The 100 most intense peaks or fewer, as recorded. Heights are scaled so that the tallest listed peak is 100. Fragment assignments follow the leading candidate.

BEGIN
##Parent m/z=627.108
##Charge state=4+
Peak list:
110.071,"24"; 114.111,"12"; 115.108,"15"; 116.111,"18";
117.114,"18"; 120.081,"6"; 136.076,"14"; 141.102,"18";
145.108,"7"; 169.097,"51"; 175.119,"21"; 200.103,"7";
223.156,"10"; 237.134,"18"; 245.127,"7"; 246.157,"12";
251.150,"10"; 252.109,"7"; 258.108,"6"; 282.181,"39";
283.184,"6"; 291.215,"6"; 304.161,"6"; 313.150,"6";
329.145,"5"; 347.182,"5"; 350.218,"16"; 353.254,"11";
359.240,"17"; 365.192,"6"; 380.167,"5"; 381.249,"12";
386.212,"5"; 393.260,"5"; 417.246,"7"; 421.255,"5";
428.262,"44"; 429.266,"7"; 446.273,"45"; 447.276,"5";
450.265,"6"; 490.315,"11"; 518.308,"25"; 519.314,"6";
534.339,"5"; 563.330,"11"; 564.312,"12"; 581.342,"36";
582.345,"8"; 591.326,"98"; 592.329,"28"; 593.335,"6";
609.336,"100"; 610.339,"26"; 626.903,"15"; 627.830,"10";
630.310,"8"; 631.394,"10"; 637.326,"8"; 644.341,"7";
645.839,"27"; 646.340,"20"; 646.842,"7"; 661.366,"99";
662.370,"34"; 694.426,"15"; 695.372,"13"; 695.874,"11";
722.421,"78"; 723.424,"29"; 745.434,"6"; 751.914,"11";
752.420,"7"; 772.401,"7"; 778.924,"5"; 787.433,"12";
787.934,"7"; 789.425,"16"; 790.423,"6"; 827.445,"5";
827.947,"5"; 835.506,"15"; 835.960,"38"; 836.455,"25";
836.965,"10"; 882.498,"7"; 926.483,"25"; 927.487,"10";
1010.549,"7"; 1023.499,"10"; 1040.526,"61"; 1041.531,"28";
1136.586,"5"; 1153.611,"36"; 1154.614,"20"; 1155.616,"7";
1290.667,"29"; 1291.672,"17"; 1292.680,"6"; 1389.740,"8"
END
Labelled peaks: [(175.119, "y1 +R"), (304.161, "y2 +E"), (417.246, "y3 +L"), (564.312, "y4 +F"), (661.366, "y5 +P"), (789.425, "y6 +Q"), (926.483, "y7 +H"), (1040.526, "y8 +N"), (1153.611, "y9 +I"), (1290.667, "y10 +H"), (645.839, "y10++"), (1389.740, "y11 +V"), (695.372, "y11++"), (751.914, "y12++ +I"), (787.433, "y13++ +A"), (835.960, "y14++ +P"), (246.157, "b1 +[iTRAQ4plex]-T"), (359.240, "b2 +L"), (446.273, "b3 +S"), (609.336, "b4 +Y"), (722.421, "b5 +L"), (835.506, "b6 +L"), (644.341, "y5-NH3"), (772.401, "y6-NH3"), (386.212, "y6-H2O++"), (1023.499, "y8-NH3"), (1136.586, "y9-NH3"), (637.326, "y10-NH3++"), (778.924, "y13-NH3++"), (827.445, "y14-NH3++"), (428.262, "b3-H2O"), (591.326, "b4-H2O"), (581.342, "a4"), (694.426, "a5"), (141.102, "int. PA-CO"), (169.097, "int. PA"), (223.156, "int. HI-CO"), (237.134, "int. VH"), (245.127, "int. PF"), (251.150, "int. HI"), (252.109, "int. NH"), (282.181, "int. LPA"), (350.218, "int. IVH"), (365.192, "int. HIN"), (380.167, "int. NHQ"), (381.249, "int. PAIV"), (421.255, "int. AIVH"), (518.308, "int. PAIVH"), (631.394, "int. PAIVHI"), (110.071, "H immonium"), (120.081, "F immonium"), (136.076, "Y immonium"), (145.108, "cleaved tag"), (114.111, "reporter ion"), (115.108, "reporter ion"), (116.111, "reporter ion"), (117.114, "reporter ion"), (283.184, "int. LPA M+1"), (429.266, "b3-H2O M+1"), (447.276, "b3 M+1"), (519.314, "int. PAIVH M+1"), (582.345, "a4 M+1"), (592.329, "b4-H2O M+1"), (593.335, "b4-H2O M+2"), (610.339, "b4 M+1"), (646.340, "y10++ M+1"), (646.842, "y10++ M+2"), (662.370, "y5 M+1"), (695.874, "y11++ M+1"), (723.424, "b5 M+1"), (752.420, "y12++ M+1"), (787.934, "y13++ M+1"), (790.423, "y6 M+1"), (827.947, "y14-NH3++ M+1"), (836.455, "y14++ M+1"), (927.487, "y7 M+1"), (1041.531, "y8 M+1"), (1154.614, "y9 M+1"), (1155.616, "y9 M+2"), (1291.672, "y10 M+1"), (1292.680, "y10 M+2")]
Proposed peptide: [iTRAQ4plex]-TLSYLLPAIVHINHQPFLER
Certainty: 99%
Elemental formula: C115[13C]3H185N30[15N]O29
Share of listed intensity explained: 92%
Bonds covered: 19 of 19

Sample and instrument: Taxonomy: Mus musculus. Sample details: material: sperm; itraq mix: Cmtm4 knockout and wild type. The protease here was trypsin. These spectra were measured on Q Exactive.